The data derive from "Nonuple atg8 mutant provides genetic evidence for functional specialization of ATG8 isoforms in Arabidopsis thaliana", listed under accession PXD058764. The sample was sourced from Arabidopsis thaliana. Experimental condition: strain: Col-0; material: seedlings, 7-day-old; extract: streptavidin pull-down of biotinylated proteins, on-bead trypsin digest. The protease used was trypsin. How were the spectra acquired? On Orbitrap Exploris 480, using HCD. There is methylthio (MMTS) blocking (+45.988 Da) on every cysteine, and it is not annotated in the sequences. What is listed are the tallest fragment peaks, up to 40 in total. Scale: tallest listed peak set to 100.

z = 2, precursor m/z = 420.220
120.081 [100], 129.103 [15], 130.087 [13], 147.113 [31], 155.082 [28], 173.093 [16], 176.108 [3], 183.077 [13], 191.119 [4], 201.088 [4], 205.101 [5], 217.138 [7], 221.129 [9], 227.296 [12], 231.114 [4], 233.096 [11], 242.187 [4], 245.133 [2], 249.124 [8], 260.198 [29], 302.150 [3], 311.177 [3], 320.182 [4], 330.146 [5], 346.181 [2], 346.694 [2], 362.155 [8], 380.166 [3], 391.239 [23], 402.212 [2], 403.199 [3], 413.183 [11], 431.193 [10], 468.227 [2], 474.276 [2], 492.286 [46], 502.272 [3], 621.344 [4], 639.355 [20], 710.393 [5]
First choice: EAFTMLK
Estimated probability: 99%
Not ruled out: none close
Mods: none; Calculated mass: 838.4259 Da; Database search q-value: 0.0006; Neutral mass: 838.425 Da; Residues the ladder does not order: none
Assignments: immonium F 120.081; y4 492.286; y1 147.113; y2 260.198; y3 391.239; y5 639.355; a2 173.093; y1-H2O 129.103; y1-NH3 130.087; b2-H2O 183.077; internal-TM 233.096; b4-H2O 431.193; internal-FT-CO 221.129; internal-FTM-H2O 362.155; internal-FT 249.124; internal-ML-CO 217.138; b3-H2O 330.146; internal-TM-CO 205.101; y6 710.393; y5²⁺ 320.182; internal-FT-H2O 231.114; b2 201.088; y5-H2O 621.344; y2-H2O 242.187; internal-FTM 380.166; y5-H2O²⁺ 311.177; y6-H2O²⁺ 346.694; internal-ML 245.133; y4-H2O 474.276; internal-TML 346.181